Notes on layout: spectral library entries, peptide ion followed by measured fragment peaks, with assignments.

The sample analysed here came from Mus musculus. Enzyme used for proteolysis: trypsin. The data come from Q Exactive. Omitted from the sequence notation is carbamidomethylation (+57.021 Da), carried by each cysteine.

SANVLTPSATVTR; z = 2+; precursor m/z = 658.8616
(131.082,5) "a2", (143.082,5), (158.092,2) "y1-NH3", (159.076,12) "b2", (169.098,3), (175.119,8) "y1", (186.087,4) "int(AN)", (186.124,14) "int(NV-CO)", (187.071,4), (201.087,5),
(201.123,2) "int(TV)", (214.119,7) "int(NV)", (215.139,2) "int(LT)", (245.124,3) "a3", (258.108,14), (273.119,28) "b3", (276.166,2) "y2", (285.155,2) "int(ANV)", (289.162,2), (316.113,3),
(327.166,5), (327.203,3) "int(NVL)", (329.145,5), (339.166,2), (341.182,2), (344.193,16) "a4", (355.161,2) "b4-NH3", (357.176,2) "int(TPSA)", (366.205,3) "y7++", (369.141,2),
(372.188,18) "b4", (387.151,4), (428.250,2) "int(NVLT)", (438.234,2), (440.177,3), (440.250,6), (458.188,4), (467.261,2) "b5-H2O", (468.245,3) "b5-NH3", (485.273,4) "b5",
(489.278,8), (524.760,6), (541.298,2), (547.320,2) "y5", (560.315,16), (569.292,2) "b6-NH3", (586.320,3) "b6", (634.351,4) "y6", (713.395,3) "y7-H2O", (714.377,4) "y7-NH3",
(731.404,100) "y7", (770.417,3), (788.426,33), (814.444,2) "y8-H2O", (832.452,66) "y8", (859.463,29), (901.508,3), (927.527,11) "y9-H2O", (945.536,78) "y9", (970.493,3),
(988.507,14), (1044.603,9) "y10", (1059.546,5), (1174.568,5)
Match confidence: high

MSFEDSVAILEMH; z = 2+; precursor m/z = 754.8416
(146.063,11), (156.077,100) "y1", (191.085,15) "a2", (198.087,11), (201.070,14) "b2-H2O", (207.113,48) "int(SF-CO)", (219.080,19) "b2", (235.107,17) "int(SF)", (243.134,16) "int(LE)", (249.123,42) "int(FE-CO)",
(269.105,12) "y2-H2O", (277.118,41) "int(FE)", (287.117,87) "y2", (348.137,69) "b3-H2O", (373.171,22) "int(DSVA)", (392.146,15) "int(FED)", (398.148,15) "y3-H2O", (416.160,25) "y3", (422.176,13), (427.255,15) "int(AILE)",
(529.243,58) "y4", (642.326,54) "y5", (713.363,61) "y6", (899.467,24) "y8", (972.607,15), (1014.494,46) "y9", (1144.539,18)
Match confidence: high

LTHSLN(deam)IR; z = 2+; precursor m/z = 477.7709
(131.027,3), (133.101,5), (147.117,3), (156.113,2), (158.092,3) "y1-NH3", (161.133,2), (173.038,1), (175.119,15) "y1", (191.048,1), (201.123,4) "int(SL)",
(202.016,1), (203.179,9), (219.043,4), (221.190,4), (229.118,3) "int(LN(deam))", (251.183,1), (253.165,1), (258.661,1) "y4++", (271.176,5) "y2-NH3", (279.178,4),
(288.203,100) "y2", (296.204,3), (367.242,1), (386.203,2) "y3-NH3", (393.220,2), (403.230,18) "y3", (421.214,1), (430.128,2), (439.226,2) "b4", (447.154,3),
(516.314,22) "y4", (524.315,2), (631.341,6), (649.325,1) "b6-H2O", (667.336,2) "b6", (716.340,1), (717.323,30), (734.350,41)
Match confidence: fairly high

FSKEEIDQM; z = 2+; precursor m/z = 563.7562
(133.032,21), (133.061,54), (136.076,13), (150.059,20) "y1", (157.375,8), (159.091,9), (162.091,11), (165.664,9), (167.082,23), (169.098,9),
(173.056,21), (175.119,35), (181.061,14), (190.082,9), (199.181,40), (207.113,39) "a2", (212.103,20), (213.087,14), (215.139,14), (216.134,18),
(217.064,13), (226.082,10), (227.066,10), (229.118,11), (234.123,10), (235.108,16) "b2", (239.114,10), (244.093,22), (252.134,10), (259.092,16),
(260.106,48) "y2-H2O", (261.090,40) "y2-NH3", (262.086,48), (274.187,21), (278.117,12) "y2", (297.156,11), (299.070,22), (316.096,22), (353.691,13), (359.172,14) "b6-NH3++",
(361.154,15), (363.204,12) "b3", (376.117,44) "y3-NH3", (474.199,15), (474.234,39) "b4-H2O", (492.245,55) "b4", (504.280,15), (571.681,13), (603.276,21) "b5-H2O", (615.297,19),
(618.319,42), (621.288,70) "b5", (646.247,21), (702.331,37), (734.372,38) "b6", (765.389,100), (821.344,14), (824.414,43), (831.390,14) "b7-H2O", (849.399,43) "b7",
(864.458,20)
Match confidence: high